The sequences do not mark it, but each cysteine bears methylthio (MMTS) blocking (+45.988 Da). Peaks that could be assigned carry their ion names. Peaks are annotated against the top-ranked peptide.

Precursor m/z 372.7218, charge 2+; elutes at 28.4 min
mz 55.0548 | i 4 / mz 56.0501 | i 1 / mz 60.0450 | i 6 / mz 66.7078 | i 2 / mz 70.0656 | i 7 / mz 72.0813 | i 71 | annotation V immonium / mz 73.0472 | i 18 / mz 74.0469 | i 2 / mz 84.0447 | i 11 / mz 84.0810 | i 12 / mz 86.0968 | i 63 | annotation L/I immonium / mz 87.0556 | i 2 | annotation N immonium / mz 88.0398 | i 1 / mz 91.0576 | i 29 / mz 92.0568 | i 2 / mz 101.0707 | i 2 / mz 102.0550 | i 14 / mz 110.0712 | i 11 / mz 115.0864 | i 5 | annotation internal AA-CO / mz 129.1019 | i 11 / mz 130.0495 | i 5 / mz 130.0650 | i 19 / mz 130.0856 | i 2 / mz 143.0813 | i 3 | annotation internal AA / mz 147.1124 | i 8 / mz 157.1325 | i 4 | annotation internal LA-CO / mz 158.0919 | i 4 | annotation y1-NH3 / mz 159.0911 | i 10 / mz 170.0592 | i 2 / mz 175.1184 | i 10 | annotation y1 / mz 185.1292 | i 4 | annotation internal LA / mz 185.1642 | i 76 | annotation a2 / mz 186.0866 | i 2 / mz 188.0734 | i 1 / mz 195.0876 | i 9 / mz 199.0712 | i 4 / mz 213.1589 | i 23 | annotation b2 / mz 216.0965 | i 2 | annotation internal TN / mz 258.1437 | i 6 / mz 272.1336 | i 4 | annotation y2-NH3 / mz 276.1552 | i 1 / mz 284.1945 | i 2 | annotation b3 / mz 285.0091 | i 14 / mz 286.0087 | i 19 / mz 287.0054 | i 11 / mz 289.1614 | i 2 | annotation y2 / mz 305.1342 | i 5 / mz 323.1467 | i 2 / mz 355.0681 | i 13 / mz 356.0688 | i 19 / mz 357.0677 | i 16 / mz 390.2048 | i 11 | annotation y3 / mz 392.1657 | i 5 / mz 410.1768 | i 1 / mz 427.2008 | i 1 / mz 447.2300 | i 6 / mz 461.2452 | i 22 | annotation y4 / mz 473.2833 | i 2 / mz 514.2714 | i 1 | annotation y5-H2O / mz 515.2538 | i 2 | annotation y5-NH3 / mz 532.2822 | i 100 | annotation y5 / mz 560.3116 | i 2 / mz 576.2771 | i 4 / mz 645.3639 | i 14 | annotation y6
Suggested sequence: VLAATNR (0.50); VIAATNR (0.50)

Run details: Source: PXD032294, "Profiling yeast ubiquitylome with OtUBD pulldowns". Taxon: Saccharomyces cerevisiae. Recorded for this sample: material: whole cell lysate, affinity pulldown eluate; medium: YPD; time: mid-exponential phase. The proteins underwent trypsin digestion. Instrument | Q Exactive.